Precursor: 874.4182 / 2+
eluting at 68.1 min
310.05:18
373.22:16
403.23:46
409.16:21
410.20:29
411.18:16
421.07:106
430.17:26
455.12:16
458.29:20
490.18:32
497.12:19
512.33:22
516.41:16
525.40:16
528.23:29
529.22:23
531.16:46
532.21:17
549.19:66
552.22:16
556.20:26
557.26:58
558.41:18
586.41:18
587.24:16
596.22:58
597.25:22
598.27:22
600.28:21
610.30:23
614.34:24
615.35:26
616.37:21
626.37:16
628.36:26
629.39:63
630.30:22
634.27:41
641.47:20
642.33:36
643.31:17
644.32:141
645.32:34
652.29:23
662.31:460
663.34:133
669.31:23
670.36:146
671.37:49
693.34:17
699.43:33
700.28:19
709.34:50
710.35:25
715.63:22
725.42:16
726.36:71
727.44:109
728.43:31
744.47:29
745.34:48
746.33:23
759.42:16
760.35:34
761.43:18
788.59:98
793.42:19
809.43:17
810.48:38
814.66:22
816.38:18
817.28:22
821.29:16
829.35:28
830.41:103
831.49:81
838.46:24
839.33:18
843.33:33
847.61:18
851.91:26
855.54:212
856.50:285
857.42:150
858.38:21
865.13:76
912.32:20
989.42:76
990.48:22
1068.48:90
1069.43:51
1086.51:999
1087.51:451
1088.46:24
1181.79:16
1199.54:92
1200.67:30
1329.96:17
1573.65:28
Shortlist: {"GDFTKIPN[+0.9840]GGPMIEDR": 0.65, "something else": 0.35}
Measured neutral mass: 1746.822 Da
Ion assignments: y6 760.35; y7 +G 817.28; y9 +N[+0.9840]G 989.42; y10 +P 1086.51; y11 +I 1199.54; y14^2 +FTK 788.59; b4 421.07; b5 +K 549.19; b6 +I 662.31; b15 1573.65; b4-18 403.23; b5-18 531.16; b6-18 644.32; a6 634.27; b8-18 or y8-18 856.50; b11-17 or y10-18 1068.48; y6+i 761.43; y9+i 990.48; y10+i 1087.51; y11+i 1200.67

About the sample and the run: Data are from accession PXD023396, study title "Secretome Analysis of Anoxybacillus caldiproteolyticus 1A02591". The material is from Thermaerobacillus caldiproteolyticus. Recorded for this sample: strain: 1A02591; material: culture supernatant (secretome); medium: casein medium (0.3% casein, 0.2% yeast extract, artificial seawater, pH 7.5); time: 12 h growth at 55°C; extract: TCA/acetone precipitated proteins, trypsin digest; genome: JAEILW000000000. Enzymatic digestion was performed using trypsin. MS2 spectra: CID, acquired on LTQ Orbitrap Elite. Low-resolution MS/MS; allow 0.5 m/z on fragment masses.